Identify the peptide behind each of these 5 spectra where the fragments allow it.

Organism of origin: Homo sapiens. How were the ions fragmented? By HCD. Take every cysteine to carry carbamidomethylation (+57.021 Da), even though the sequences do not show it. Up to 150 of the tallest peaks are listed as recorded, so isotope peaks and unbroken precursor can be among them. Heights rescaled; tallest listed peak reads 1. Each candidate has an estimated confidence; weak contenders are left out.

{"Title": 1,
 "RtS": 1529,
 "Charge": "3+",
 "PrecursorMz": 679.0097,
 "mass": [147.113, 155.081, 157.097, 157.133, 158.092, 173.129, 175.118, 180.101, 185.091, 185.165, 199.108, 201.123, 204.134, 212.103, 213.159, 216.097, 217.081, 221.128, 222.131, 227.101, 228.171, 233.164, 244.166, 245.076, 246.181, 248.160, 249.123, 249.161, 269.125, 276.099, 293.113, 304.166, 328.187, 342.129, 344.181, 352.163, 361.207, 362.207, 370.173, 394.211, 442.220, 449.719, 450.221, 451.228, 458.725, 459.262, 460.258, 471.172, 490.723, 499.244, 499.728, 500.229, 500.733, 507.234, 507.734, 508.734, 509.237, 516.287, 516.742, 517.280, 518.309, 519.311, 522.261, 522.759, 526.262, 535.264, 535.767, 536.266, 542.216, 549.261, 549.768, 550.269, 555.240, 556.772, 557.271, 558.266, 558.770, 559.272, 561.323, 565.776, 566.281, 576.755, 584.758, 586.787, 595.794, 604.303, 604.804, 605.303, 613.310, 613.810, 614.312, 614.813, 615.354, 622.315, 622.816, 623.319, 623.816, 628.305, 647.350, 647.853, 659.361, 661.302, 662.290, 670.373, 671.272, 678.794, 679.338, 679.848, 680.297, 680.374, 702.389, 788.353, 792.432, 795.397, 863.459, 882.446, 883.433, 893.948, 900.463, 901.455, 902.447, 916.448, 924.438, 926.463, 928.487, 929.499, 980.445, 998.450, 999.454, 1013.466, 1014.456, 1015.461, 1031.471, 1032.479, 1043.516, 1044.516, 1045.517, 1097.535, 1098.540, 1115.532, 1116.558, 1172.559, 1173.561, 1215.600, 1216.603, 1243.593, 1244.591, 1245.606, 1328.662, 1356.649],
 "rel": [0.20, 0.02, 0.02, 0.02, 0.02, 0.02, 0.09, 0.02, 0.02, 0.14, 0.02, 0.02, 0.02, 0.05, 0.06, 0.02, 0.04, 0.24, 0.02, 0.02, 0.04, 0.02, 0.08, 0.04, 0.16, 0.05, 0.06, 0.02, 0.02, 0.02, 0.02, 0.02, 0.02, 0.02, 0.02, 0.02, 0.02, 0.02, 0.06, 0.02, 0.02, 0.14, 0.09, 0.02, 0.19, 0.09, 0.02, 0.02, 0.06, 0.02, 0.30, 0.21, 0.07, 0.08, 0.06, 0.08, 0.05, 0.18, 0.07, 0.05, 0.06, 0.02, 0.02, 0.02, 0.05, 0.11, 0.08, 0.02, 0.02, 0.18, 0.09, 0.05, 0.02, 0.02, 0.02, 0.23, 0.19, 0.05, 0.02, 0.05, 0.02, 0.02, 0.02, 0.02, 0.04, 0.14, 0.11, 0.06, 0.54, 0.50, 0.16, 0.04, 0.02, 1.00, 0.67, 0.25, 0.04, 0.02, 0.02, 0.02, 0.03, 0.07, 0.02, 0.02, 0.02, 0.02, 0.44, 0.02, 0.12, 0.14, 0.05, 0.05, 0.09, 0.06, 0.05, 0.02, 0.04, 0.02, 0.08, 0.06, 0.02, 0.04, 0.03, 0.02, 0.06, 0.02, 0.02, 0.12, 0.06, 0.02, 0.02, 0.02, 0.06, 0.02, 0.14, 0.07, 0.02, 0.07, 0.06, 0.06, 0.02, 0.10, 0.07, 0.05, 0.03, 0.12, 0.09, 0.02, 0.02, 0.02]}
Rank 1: TFLRPSPEDEAIYGPNTK (good)
Intensity explained: 17%
Bonds covered: 12 of 17
Annotated peaks:
147.113: y1
221.128: a2
222.131: a2 isotope
248.160: y2
249.123: b2
269.125: int(GPN)
342.129: int(PED)
362.207: b3
370.173: int(GPNT)
459.262: y4
471.172: int(PEDE)
499.244: y5-NH3
518.309: b4
519.311: b4 isotope
522.261: b9++
522.759: b9++ isotope
586.787: b10++
615.354: b5
702.389: b6
792.432: y7
863.459: y8
893.948: y16++
928.487: b8
1043.516: b9
1044.516: b9 isotope
1045.517: b9 2nd isotope
1172.559: b10
1173.561: b10 isotope
1215.600: a11
1216.603: a11 isotope
1243.593: b11
1244.591: b11 isotope
1245.606: b11 2nd isotope

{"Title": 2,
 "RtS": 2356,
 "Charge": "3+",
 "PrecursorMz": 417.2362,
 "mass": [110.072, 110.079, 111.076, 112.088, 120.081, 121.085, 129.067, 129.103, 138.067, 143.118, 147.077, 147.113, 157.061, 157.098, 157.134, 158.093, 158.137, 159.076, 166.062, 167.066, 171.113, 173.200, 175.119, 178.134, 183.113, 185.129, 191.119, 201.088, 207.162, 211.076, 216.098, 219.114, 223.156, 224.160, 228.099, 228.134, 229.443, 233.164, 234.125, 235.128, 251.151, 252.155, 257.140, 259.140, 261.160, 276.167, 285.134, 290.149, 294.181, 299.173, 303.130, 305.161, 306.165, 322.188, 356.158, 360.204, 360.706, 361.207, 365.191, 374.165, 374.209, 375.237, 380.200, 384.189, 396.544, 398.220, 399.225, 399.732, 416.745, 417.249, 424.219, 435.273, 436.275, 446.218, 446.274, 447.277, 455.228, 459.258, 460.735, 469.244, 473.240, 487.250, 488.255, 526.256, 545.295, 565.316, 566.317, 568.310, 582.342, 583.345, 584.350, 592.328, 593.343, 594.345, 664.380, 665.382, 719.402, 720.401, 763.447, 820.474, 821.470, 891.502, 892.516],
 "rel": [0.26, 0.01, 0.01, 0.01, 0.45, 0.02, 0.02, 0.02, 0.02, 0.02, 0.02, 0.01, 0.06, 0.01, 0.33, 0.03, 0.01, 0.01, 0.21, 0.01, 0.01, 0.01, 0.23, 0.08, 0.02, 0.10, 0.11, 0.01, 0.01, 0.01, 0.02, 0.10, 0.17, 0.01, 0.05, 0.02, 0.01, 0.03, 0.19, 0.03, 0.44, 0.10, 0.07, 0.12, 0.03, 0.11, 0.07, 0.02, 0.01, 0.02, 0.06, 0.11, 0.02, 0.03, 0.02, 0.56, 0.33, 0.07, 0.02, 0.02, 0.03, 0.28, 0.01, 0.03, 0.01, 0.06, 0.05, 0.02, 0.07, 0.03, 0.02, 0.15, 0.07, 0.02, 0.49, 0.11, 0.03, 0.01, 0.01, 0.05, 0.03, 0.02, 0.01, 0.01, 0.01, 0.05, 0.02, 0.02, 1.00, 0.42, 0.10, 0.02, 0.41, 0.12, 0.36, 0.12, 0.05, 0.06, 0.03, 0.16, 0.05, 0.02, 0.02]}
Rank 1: AISSAGVAFAVTR (firm)
Intensity explained: 43%
Bonds covered: 10 of 12
Protein match: Protein Wnt-4 (WNT4, P56705)
Location: 114-126
Annotated peaks:
112.088: imm R-NH3
120.081: imm F
121.085: imm F isotope
129.067: int(AG)
129.103: int(GV-CO)
143.118: int(VA-CO)
157.098: int(GV)
157.134: a2
158.093: y1-NH3
158.137: a2 isotope
159.076: int(SA)
171.113: int(VA)
175.119: y1
185.129: b2
191.119: int(AF-CO)
216.098: int(SAG)
219.114: int(AF)
228.134: int(AGV)
259.140: y2-NH3
276.167: y2
290.149: int(AFA)
299.173: int(AGVA)
303.130: int(SSAG)
375.237: y3
446.274: y4
447.277: y4 isotope
459.258: a6
469.244: b6-H2O
487.250: b6
488.255: b6 isotope
568.310: b7-H2O
593.343: y5
594.345: y5 isotope
664.380: y6
665.382: y6 isotope
763.447: y7
820.474: y8
821.470: y8 isotope
891.502: y9

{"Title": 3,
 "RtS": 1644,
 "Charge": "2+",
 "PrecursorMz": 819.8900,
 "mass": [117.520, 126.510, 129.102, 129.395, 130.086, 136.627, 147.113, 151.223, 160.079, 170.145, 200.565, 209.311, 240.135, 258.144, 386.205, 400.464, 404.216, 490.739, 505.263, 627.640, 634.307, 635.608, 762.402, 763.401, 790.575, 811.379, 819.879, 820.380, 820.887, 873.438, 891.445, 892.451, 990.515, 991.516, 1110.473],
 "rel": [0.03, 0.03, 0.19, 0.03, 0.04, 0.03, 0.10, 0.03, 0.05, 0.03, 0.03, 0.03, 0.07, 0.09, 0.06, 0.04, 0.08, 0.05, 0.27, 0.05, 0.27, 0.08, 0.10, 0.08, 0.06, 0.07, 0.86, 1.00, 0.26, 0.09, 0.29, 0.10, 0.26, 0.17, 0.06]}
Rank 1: N[Deamidated]LQEYVEKETQEK (fair) / NLQ[Deamidated]EYVEKETQEK (speculative)
Too few site-determining ions to place the modification firmly.
Protein match: Microtubule-associated tumor suppressor candidate 2 (MTUS2, Q5JR59)
Location: 1307-1319
Annotated peaks, taking the likeliest candidate:
129.102: y1-H2O
130.086: y1-NH3
147.113: y1
258.144: y2-H2O
386.205: y3-H2O
404.216: y3
505.263: y4
634.307: y5
762.402: y6
763.401: y6 isotope
811.379: precursor-NH3++
873.438: y7-H2O
891.445: y7
892.451: y7 isotope
990.515: y8
991.516: y8 isotope

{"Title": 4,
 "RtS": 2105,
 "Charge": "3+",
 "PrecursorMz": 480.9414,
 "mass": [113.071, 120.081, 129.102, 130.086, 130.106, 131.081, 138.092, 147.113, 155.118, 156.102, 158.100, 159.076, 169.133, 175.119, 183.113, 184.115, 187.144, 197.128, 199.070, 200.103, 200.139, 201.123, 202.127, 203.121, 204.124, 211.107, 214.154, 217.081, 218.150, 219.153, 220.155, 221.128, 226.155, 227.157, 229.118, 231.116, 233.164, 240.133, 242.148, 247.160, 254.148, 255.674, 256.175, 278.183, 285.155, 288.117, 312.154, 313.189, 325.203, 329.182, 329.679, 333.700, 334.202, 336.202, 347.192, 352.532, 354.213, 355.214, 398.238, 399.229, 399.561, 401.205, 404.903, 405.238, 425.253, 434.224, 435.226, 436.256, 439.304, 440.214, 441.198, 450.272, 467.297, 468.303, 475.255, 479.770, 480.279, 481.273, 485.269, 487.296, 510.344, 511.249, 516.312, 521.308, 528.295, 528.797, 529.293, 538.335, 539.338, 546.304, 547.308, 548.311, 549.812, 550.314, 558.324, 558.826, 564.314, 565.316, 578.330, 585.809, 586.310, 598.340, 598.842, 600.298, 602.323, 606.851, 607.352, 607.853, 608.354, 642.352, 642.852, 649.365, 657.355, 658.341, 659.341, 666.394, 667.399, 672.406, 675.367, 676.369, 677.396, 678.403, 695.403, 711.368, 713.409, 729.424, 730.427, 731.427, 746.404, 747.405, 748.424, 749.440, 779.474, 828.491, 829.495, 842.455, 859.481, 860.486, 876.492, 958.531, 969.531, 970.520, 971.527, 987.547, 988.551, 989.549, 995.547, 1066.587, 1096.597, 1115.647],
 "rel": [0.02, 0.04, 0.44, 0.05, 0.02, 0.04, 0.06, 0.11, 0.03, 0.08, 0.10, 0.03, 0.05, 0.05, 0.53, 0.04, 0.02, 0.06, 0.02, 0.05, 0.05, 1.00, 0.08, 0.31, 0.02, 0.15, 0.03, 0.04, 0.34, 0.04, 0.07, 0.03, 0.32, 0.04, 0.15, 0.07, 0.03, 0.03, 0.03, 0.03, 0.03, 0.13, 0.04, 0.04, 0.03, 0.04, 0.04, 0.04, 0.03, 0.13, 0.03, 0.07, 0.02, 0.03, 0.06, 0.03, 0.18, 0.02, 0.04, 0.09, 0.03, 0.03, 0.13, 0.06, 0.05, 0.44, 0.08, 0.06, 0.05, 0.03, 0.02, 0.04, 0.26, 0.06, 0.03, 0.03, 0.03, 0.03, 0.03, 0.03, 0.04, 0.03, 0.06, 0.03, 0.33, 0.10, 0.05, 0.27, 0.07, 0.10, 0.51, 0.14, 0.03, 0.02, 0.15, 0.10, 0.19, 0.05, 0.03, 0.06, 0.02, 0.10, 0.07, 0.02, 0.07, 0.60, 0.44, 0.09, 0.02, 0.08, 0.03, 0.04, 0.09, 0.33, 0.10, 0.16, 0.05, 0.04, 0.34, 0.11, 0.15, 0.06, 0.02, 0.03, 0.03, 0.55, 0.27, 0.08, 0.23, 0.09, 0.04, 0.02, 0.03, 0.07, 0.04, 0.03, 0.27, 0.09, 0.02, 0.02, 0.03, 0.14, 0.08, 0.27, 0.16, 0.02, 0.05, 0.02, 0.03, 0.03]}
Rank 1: Q[Deamidated]VPKQLAQLSEAK (firm)
Intensity explained: 67%
Bonds covered: 11 of 12
Protein match: Zinc finger protein SNAI1 (SNAI1, O95863)
Location: 134-146
Annotated peaks:
129.102: y1-H2O
130.086: y1-NH3
130.106: y1-H2O isotope
147.113: y1
169.133: int(VP-CO)
197.128: int(VP)
199.070: int(SE-H2O)
200.103: int(AQ)
200.139: y2-H2O
201.123: a2
202.127: a2 isotope
211.107: b2-H2O
214.154: int(QL-CO)
217.081: int(SE)
218.150: y2
219.153: y2 isotope
226.155: int(PK)
227.157: int(PK) isotope
229.118: b2
242.148: int(QL)
288.117: int(SEA)
313.189: int(QLA)
329.182: y3-H2O
347.192: y3
354.213: int(PKQ)
355.214: int(PKQ) isotope
401.205: int(LSEA)
404.903: y11+++
405.238: y11+++ isotope
434.224: y4
435.226: y4 isotope
436.256: b4-H2O
467.297: int(PKQL)
468.303: int(PKQL) isotope
485.269: y9-H2O++
538.335: int(PKQLA)
539.338: int(PKQLA) isotope
547.308: y5
548.311: y5 isotope
549.812: y10-NH3++
550.314: y10-NH3++ isotope
558.324: y10++
558.826: y10++ isotope
564.314: b5-H2O
565.316: b5-H2O isotope
598.340: y11-NH3++
598.842: y11-NH3++ isotope
606.851: y11++
607.352: y11++ isotope
607.853: y11++ 2nd isotope
608.354: y11++ 3rd isotope
657.355: y6-H2O
658.341: y6-NH3
659.341: y6-NH3 isotope
666.394: int(PKQLAQ)
667.399: int(PKQLAQ) isotope
675.367: y6
676.369: y6 isotope
677.396: b6-H2O
678.403: b6-H2O isotope
695.403: b6
746.404: y7
747.405: y7 isotope
842.455: y8-NH3
859.481: y8
860.486: y8 isotope
876.492: b8-H2O
969.531: y9-H2O
970.520: y9-NH3
971.527: y9-NH3 isotope
987.547: y9
988.551: y9 isotope
989.549: y9 2nd isotope
1115.647: y10

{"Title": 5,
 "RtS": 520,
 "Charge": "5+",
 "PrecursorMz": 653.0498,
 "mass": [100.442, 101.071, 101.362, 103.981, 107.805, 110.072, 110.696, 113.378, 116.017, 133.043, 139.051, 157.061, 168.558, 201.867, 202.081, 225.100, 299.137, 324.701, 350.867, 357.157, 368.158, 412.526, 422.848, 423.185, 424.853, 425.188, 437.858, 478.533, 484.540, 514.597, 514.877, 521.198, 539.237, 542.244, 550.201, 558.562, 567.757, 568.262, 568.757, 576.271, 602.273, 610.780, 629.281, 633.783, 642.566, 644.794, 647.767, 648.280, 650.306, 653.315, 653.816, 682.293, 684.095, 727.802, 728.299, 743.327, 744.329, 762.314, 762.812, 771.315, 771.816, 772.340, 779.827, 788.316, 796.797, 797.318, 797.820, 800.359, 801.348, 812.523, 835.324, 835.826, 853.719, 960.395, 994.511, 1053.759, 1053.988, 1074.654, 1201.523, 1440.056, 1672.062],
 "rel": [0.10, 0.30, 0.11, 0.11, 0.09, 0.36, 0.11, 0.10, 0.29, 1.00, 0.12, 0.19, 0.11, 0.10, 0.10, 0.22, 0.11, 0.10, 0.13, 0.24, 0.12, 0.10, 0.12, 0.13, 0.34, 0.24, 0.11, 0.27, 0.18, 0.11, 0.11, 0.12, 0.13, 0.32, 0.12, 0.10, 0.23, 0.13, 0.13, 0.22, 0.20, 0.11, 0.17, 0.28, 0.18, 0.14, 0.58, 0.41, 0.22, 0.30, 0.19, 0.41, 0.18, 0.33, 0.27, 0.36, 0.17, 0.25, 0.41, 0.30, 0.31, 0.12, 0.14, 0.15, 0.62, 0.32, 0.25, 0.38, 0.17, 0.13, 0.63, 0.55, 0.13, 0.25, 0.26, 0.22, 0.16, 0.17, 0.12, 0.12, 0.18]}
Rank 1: SHCHRPQSSGCCSQPSGGSSCCGGGSGQHSGG (tentative)
Annotated peaks:
101.071: imm Q
110.072: imm H
133.043: imm C(cam)
202.081: y3-H2O
225.100: b2
357.157: y4
539.237: b9++
542.244: y6
567.757: b10++
568.262: b10++ isotope
647.767: b11++
796.797: y18++
835.324: b14++
835.826: b14++ isotope